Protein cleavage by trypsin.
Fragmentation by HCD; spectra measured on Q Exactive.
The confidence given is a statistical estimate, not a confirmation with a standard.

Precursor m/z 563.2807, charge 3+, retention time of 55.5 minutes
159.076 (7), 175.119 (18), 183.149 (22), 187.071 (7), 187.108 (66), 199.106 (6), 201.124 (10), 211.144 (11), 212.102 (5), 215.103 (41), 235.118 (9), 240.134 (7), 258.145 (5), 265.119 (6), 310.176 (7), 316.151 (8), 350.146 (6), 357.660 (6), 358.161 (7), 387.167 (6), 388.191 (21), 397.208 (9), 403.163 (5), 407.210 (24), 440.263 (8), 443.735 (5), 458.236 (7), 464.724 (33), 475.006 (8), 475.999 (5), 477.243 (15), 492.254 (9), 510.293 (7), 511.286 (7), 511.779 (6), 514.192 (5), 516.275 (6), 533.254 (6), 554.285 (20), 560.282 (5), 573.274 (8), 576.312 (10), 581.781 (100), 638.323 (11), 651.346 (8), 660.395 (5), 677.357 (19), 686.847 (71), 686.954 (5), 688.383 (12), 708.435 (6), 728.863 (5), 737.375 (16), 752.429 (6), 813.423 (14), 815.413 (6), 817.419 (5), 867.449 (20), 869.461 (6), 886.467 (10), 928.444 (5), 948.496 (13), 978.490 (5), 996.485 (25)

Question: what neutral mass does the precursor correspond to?
With 1.00728 as the proton mass, (m/z − 1.00728) × 3 = 1686.820 Da.

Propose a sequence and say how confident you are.
DVTPIPHN(deam)GC(cam)RPPAR [confident, 99%]

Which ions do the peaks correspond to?
175.119: y1+, 183.149: internal PI-CO, 187.108: a2+, 199.106: internal TP, 201.124: internal VT, 211.144: internal PI, 215.103: b2+, 235.118: internal PH, 316.151: b3+, 350.146: internal PHN(deam), 407.210: y7++, 440.263: y4+, 458.236: y12+++, 464.724: y8++, 533.254: y9++, 560.282: internal PIPHN(deam), 573.274: y10-NH3++, 581.781: y10++, 638.323: y11++, 686.847: y12++, 728.863: y13-NH3++, 737.375: y13++, 813.423: y7+, 928.444: y8+